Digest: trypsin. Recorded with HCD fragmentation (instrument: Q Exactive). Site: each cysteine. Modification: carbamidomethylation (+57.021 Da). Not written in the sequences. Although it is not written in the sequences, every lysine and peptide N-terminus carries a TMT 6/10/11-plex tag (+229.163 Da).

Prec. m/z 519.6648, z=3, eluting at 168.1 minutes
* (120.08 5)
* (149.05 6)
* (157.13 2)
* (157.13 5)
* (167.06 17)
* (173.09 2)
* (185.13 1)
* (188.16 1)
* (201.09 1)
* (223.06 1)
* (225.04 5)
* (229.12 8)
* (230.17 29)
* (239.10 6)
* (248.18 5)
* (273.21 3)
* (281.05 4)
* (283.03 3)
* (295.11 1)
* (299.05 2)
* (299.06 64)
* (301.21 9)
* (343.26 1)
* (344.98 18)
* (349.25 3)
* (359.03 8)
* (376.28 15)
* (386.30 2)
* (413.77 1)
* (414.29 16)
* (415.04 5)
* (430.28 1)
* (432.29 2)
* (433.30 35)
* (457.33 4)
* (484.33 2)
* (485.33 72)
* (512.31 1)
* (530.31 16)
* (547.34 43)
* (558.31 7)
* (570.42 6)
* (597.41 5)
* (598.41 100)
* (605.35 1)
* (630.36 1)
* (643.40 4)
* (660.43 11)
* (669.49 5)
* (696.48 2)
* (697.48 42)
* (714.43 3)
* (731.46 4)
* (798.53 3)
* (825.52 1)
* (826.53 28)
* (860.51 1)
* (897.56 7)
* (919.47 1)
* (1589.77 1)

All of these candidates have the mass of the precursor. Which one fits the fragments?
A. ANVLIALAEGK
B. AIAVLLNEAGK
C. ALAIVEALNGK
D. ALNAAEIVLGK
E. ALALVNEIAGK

Candidate C: ALAIVEALNGK. b and y ions matched to peaks: 3 for A, 7 for B, 13 for C, 4 for D and 8 for E.

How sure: 99%
Peaks accounted for:
ion	m/z
b4	598.41
b3	485.33
y3	547.34
b5	697.48
y2	433.30
tag ion	230.17
b6	826.53
y3-NH3	530.31
b2	414.29
y1	376.28
y4	660.43
b1	301.21
internal-VE	229.12
b7	897.56
a4	570.42
internal-LA-CO	157.13
a5	669.49
y4-NH3	643.40
y5	731.46
a3	457.33
y5-NH3	714.43
a1	273.21
a6	798.53
internal-EA-CO	173.09
a2	386.30
internal-EA	201.09
y6	860.51
internal-LA	185.13